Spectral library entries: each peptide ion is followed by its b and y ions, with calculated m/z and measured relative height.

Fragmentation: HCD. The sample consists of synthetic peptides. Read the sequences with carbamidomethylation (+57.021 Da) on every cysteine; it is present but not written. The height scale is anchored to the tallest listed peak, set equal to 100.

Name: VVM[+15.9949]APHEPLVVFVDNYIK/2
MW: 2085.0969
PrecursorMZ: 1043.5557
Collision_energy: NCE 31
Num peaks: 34
147.113 19 y1
199.144 8 b2
260.197 27 y2
346.180 53 b3
417.217 24 b4
423.260 7 y3
537.303 34 y4
545.292 8 b10²⁺
594.826 29 b11²⁺
651.328 21 b6
652.330 29 y5
668.360 17 b12²⁺
718.395 5 y12²⁺
751.398 14 y6
775.408 6 b14²⁺
780.371 58 b7
786.925 18 y13²⁺
832.429 5 b15²⁺
835.451 85 y14²⁺
870.970 15 y15²⁺
898.467 29 y7
913.961 18 b16²⁺
944.487 30 y16²⁺
990.508 23 b9
994.021 14 y17²⁺
997.535 27 y8
1089.576 30 b10
1096.604 6 y9
1188.645 40 b11
1306.741 100 y11
1335.713 9 b12
1435.783 22 y12
1549.808 6 b14
1669.895 20 y14

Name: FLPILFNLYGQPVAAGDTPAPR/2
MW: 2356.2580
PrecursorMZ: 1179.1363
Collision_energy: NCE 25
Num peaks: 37
175.119 1 y1
261.160 7 b2
272.172 14 y2
343.209 1 y3
358.213 11 b3
440.262 20 y4
471.297 25 b4
541.309 24 y5
584.381 21 b5
656.336 3 y6
713.358 24 y7
731.449 18 b6
784.395 18 y8
813.915 1 y16²⁺
845.492 13 b7
855.432 22 y9
887.450 1 y17²⁺
943.992 2 y18²⁺
954.500 3 y10
958.576 20 b8
1049.060 38 y20²⁺
1051.553 100 y11
1105.602 4 y21²⁺
1121.639 14 b9
1178.661 5 b10
1179.612 40 y12
1236.633 50 y13
1306.719 19 b11
1399.696 37 y14
1403.772 1 b12
1502.841 2 b13
1512.781 10 y15
1573.878 1 b14
1626.823 14 y16
1644.915 2 b15
1773.892 10 y17
1886.976 4 y18

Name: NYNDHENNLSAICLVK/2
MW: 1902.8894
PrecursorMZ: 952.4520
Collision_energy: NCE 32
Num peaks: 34
147.113 42 y1
246.181 51 y2
278.114 26 b2
359.265 33 y3
501.189 8 b8²⁺
507.183 8 b4
519.296 100 y4
557.731 20 b9²⁺
601.247 17 b10²⁺
632.380 24 y5
636.766 28 b11²⁺
644.242 35 b5
693.308 15 b12²⁺
699.364 52 y12²⁺
703.417 20 y6
756.877 16 y13²⁺
773.285 37 b6
790.449 44 y7
813.899 36 y14²⁺
887.328 19 b7
895.431 20 y15²⁺
903.533 21 y8
1001.371 28 b8
1017.576 16 y9
1114.455 50 b9
1131.619 50 y10
1201.487 19 b10
1260.662 44 y11
1272.524 67 b11
1385.608 55 b12
1397.721 16 y12
1512.748 14 y13
1545.639 18 b13
1658.723 8 b14

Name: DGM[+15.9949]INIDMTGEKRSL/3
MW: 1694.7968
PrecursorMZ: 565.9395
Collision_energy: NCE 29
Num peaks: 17
132.102 41 y1
173.056 11 b2
219.134 11 y2
320.091 50 b3
375.235 4 y3
395.725 7 y7²⁺
461.245 16 y8²⁺
503.330 7 y4
518.758 26 y9²⁺
575.300 29 y10²⁺
632.322 100 y11²⁺
688.864 86 y12²⁺
762.381 8 y13²⁺
790.442 13 y7
921.482 10 y8
1036.509 15 y9
1149.593 5 y10

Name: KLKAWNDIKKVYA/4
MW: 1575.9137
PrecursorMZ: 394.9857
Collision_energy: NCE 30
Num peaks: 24
242.186 15 b2
253.118 19 y2
304.692 6 y5²⁺
314.202 2 b5²⁺
352.187 3 y3
361.234 100 y6²⁺
370.281 4 b3
371.224 2 b6²⁺
409.252 1 b10³⁺
418.747 2 y7²⁺
428.737 21 b7²⁺
441.318 1 b4
445.919 3 y11³⁺
475.769 6 y8²⁺
480.282 29 y4
483.614 7 y12³⁺
485.279 3 b8²⁺
568.809 6 y9²⁺
604.327 15 y10²⁺
608.377 48 y5
613.374 2 b10²⁺
668.375 5 y11²⁺
721.461 1 y6
856.468 3 b7

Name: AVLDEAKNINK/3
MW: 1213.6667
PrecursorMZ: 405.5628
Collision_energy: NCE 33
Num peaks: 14
131.081 8 y2²⁺
147.113 100 y1
171.113 82 b2
261.156 74 y2
344.211 25 y6²⁺
374.240 25 y3
408.732 20 y7²⁺
466.246 72 y8²⁺
488.283 82 y4
522.788 70 y9²⁺
616.378 61 y5
687.415 83 y6
816.457 56 y7
931.484 100 y8

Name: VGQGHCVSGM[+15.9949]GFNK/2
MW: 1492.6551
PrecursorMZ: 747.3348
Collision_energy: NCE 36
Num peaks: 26
147.113 42 y1
157.097 11 b2
261.156 100 y2
285.156 10 b3
342.177 5 b4
408.224 21 y3
465.246 48 y4
479.236 61 b5
543.726 4 b11²⁺
576.750 12 y10²⁺
612.281 10 y5
639.267 72 b6
669.290 19 y12²⁺
669.302 19 y6
697.801 20 y13²⁺
738.335 50 b7
756.334 37 y7
825.367 23 b8
855.403 24 y8
882.389 22 b9
1015.434 32 y9
1029.424 12 b10
1086.446 18 b11
1152.492 9 y10
1209.514 5 y11
1233.514 5 b12